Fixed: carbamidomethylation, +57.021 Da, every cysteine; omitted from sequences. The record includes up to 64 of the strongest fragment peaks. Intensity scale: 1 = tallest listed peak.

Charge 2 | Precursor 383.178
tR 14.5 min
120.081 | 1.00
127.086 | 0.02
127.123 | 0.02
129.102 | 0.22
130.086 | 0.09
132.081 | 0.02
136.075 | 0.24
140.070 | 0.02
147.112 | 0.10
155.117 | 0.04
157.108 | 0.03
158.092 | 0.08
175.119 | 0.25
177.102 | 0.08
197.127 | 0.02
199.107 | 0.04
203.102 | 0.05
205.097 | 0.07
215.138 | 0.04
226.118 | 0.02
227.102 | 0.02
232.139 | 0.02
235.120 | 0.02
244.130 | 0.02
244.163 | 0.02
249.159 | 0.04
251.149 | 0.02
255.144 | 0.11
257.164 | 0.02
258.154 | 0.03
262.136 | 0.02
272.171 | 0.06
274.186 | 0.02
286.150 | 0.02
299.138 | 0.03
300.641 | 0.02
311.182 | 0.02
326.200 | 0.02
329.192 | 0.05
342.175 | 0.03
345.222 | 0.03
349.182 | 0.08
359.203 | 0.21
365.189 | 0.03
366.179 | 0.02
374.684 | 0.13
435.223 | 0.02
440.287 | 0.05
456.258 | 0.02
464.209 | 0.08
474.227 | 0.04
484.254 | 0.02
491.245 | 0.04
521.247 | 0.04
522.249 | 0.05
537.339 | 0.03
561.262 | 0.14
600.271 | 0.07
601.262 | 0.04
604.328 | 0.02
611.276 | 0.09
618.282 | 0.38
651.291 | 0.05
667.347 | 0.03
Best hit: FGSDSPR - very high, 99%
Mods: none; Calculated monoisotopic mass: 764.3453 Da; Intensity explained: 54%; Bonds covered: 6 of 6; Protein match: Cilia- and flagella-associated protein 95 (Cfap95, Q9CQC3); Measured neutral mass: 764.341 Da; Order taken from the database: none
Ion assignments: y1 = 175.119 | y2 = 272.171 | y3 = 359.203 | y4 = 474.227 | y5 = 561.262 | y6 = 618.282 | b2 = 205.097 | y1-H2O = 157.108 | y1-NH3 = 158.092 | y2-NH3 = 255.144 | y3-NH3 = 342.175 | y6-H2O = 600.271 | y6-H2O++ = 300.641 | a2 = 177.102 | imm. F = 120.081

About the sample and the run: The material is from Mus musculus. The protein sample was treated with trypsin for digestion. The spectra come from Q Exactive HF, and fragmentation was by HCD.